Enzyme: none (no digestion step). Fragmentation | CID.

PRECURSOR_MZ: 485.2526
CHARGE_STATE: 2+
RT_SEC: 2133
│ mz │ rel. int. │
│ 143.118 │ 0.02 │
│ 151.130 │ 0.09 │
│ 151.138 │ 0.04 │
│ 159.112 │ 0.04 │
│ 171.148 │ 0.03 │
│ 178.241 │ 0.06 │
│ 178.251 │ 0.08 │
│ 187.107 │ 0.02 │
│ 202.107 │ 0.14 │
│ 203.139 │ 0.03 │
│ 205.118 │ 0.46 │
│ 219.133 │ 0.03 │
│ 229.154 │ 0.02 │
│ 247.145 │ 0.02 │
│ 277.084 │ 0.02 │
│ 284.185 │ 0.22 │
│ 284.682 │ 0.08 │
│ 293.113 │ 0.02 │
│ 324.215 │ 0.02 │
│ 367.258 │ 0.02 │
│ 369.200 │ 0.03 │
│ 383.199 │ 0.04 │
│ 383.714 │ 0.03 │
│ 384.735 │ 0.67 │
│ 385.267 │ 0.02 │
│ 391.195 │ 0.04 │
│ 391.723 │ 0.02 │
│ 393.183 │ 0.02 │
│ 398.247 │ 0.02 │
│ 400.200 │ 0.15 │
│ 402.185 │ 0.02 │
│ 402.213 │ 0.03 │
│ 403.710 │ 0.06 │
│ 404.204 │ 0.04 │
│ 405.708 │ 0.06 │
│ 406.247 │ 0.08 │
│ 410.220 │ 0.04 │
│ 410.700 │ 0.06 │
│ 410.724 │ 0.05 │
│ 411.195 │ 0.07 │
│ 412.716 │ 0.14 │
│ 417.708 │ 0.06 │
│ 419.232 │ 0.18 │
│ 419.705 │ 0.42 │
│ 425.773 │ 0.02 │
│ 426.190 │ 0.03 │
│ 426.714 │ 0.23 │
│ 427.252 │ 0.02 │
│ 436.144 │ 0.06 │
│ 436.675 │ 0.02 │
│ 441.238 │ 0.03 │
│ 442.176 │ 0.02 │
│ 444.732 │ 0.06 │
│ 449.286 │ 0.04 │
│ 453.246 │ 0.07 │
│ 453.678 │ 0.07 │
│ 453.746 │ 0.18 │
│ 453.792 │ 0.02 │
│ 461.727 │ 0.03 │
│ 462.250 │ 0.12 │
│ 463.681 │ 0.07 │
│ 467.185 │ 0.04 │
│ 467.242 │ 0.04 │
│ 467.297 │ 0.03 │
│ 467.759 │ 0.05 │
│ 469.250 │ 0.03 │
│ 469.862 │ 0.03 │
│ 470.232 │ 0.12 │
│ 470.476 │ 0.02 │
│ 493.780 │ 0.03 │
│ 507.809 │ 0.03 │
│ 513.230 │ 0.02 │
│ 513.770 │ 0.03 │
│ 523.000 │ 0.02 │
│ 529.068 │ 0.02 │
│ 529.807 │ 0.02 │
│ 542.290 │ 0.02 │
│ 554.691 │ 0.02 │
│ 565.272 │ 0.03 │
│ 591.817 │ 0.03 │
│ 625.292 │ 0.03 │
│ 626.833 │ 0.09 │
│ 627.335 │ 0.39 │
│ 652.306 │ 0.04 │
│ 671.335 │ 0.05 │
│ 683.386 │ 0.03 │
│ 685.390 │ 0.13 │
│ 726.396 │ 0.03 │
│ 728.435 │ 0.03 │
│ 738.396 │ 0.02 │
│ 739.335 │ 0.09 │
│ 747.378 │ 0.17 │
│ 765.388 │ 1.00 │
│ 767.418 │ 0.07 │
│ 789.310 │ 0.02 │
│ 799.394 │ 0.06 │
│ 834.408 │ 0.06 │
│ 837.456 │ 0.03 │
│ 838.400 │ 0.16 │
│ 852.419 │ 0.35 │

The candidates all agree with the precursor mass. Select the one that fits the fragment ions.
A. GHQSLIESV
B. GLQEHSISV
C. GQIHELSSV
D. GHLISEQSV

B; GLQEHSISV.

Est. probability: 99%
Assignments: 765.388 is b7, 205.118 is y2, 852.419 is b8, 426.714 is b8 2+, 747.378 is b7-H2O, 400.200 is y7 2+, 417.708 is b8-H2O 2+, 834.408 is b8-H2O, 799.394 is y7, 671.335 is y6, 391.195 is y7-H2O 2+, 652.306 is b6, 383.199 is b7 2+, 565.272 is b5, 187.107 is y2-H2O, 143.118 is a2, 542.290 is y5